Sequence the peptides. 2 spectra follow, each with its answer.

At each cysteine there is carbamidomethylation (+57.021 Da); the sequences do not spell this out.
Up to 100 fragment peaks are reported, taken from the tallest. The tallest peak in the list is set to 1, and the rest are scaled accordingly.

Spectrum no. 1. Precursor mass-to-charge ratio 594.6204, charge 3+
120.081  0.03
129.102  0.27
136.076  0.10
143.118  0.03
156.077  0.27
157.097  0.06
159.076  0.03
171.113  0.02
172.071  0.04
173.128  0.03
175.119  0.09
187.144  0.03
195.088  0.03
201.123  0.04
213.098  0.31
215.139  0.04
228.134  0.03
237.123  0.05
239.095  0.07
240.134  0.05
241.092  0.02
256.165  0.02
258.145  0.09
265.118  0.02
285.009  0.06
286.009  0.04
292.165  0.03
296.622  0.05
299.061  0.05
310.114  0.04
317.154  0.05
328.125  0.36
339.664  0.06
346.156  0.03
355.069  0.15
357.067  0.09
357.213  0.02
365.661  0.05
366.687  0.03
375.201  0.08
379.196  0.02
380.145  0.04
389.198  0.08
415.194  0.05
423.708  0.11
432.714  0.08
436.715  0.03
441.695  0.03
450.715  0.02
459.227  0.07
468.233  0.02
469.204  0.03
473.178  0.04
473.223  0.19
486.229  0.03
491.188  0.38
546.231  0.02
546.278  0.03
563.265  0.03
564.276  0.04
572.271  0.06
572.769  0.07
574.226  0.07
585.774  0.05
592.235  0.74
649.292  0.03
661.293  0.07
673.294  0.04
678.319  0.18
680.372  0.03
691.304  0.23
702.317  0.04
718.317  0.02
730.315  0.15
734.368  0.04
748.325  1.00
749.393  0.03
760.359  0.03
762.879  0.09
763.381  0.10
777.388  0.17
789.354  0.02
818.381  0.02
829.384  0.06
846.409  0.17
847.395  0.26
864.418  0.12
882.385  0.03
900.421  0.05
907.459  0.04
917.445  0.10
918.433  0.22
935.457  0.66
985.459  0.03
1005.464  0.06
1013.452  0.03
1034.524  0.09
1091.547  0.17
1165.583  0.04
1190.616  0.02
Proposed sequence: KYSQGNVSAVGVTYDGH
Assignment confidence: 99%
Modifications: none | Explained intensity: 80% | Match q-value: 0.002 | Order not shown by the fragments: K1-Y2, Q4-G5
Fragment ions: 129.102 int VG-CO | 136.076 immonium Y | 143.118 int AV-CO | 156.077 y1 | 157.097 int VG | 159.076 int SA | 171.113 int AV | 172.071 int GN | 173.128 int VT-CO | 195.088 y2-H2O | 201.123 int VT | 213.098 y2 | 228.134 int AVG | 237.123 int TY-CO | 240.134 int VSA-H2O | 256.165 int VGV | 258.145 int VSA | 265.118 int TY | 292.165 b2 | 296.622 y5++ | 310.114 y3-H2O | 328.125 y3 | 339.664 b6++ | 346.156 y6++ | 357.213 int VSAV | 365.661 y7-H2O++ | 379.196 b3 | 380.145 int TYD | 389.198 b7++ | 415.194 y8-H2O++ | 423.708 b8-H2O++ | 432.714 b8++ | 450.715 y9-H2O++ | 459.227 b9-H2O++ | 468.233 b9++ | 473.178 y4-H2O | 491.188 y4 | 546.278 b11++ | 564.276 b5 | 574.226 y5-H2O | 592.235 y5 | 661.293 b6-NH3 | 673.294 y6-H2O | 678.319 b6 | 691.304 y6 | 730.315 y7-H2O | 748.325 y7 | 749.393 a7 | 760.359 b7-NH3 | 777.388 b7 | 829.384 y8-H2O | 846.409 b8-H2O | 847.395 y8 | 864.418 b8 | 900.421 y9-H2O | 907.459 a9 | 917.445 b9-H2O | 918.433 y9 | 935.457 b9 | 1005.464 y10 | 1034.524 b10 | 1091.547 b11 | 1190.616 b12

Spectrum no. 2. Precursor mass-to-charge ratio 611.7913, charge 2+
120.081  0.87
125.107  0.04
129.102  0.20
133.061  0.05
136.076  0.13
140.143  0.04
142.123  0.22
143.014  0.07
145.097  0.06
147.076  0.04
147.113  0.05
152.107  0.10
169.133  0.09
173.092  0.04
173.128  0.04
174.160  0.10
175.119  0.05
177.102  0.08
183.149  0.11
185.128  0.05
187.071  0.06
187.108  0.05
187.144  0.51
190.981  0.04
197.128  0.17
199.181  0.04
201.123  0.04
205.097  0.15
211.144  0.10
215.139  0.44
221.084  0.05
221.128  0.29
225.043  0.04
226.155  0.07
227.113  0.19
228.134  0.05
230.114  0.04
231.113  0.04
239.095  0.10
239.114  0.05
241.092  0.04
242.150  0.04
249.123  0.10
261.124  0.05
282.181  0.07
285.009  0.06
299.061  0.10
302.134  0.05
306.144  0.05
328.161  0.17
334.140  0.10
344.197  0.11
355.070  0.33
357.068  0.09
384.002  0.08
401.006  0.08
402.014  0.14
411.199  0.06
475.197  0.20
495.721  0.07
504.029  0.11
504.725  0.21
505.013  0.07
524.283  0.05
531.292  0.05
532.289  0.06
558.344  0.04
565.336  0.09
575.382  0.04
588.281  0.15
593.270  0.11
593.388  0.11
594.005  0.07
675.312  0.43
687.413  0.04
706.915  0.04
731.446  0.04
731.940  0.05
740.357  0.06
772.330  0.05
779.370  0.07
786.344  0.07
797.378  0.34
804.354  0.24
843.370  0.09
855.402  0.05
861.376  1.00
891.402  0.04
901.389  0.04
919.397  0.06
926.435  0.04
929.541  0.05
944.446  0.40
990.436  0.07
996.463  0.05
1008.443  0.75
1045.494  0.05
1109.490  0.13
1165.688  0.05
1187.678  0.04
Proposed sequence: LTFGESLM(ox)THA
Assignment confidence: 99%
Modifications: oxidation on M8 | Explained intensity: 63% | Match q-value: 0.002 | Order not shown by the fragments: H10-A11
Fragment ions: 120.081 immonium F | 173.128 int SL-CO | 177.102 int FG-CO | 187.071 int GE | 187.144 a2 | 197.128 b2-H2O | 201.123 int SL | 205.097 int FG | 215.139 b2 | 221.128 int TF-CO | 227.113 y2 | 231.113 int TF-H2O | 239.114 int TH | 249.123 int TF | 306.144 int TFG | 328.161 y3 | 334.140 int FGE | 344.197 b3-H2O | 411.199 y4-CH4SO | 475.197 y4 | 495.721 y9-H2O++ | 504.725 y9++ | 524.283 y5-CH4SO | 588.281 y5 | 675.312 y6 | 740.357 y7-CH4SO | 786.344 y7-H2O | 797.378 y8-CH4SO | 804.354 y7 | 843.370 y8-H2O | 861.376 y8 | 944.446 y9-CH4SO | 990.436 y9-H2O | 996.463 b9 | 1008.443 y9 | 1045.494 y10-CH4SO | 1109.490 y10

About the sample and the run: Peptides were produced with trypsin as the protease. Source instrument: Q Exactive.